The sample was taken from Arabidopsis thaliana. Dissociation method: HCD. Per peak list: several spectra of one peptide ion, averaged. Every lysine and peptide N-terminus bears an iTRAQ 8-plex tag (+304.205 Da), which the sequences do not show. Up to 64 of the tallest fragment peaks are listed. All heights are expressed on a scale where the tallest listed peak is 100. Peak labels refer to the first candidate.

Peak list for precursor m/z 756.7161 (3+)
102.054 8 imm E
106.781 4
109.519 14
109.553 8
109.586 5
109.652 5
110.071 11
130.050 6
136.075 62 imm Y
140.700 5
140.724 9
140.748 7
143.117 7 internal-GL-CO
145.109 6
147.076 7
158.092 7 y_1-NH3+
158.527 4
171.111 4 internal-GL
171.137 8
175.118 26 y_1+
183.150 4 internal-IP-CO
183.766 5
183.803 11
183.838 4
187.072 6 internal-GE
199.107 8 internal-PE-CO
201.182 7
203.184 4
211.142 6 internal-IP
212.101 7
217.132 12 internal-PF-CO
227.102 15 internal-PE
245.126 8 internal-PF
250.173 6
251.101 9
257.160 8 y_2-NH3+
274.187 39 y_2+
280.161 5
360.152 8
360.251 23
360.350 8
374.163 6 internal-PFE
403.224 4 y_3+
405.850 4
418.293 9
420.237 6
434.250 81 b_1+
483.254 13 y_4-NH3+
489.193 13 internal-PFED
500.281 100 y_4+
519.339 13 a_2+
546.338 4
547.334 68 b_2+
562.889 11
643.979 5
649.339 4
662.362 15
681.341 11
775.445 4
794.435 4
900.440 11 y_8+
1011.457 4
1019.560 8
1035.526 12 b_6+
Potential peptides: {"EIPFEDYGLGEVDPEVR": "very high, 99%"}
Mods: only the fixed ones
Backbone bonds with an ion: 8 of 16
Residues whose order the peaks leave open: P3-D6, Y7-L9, G10-D13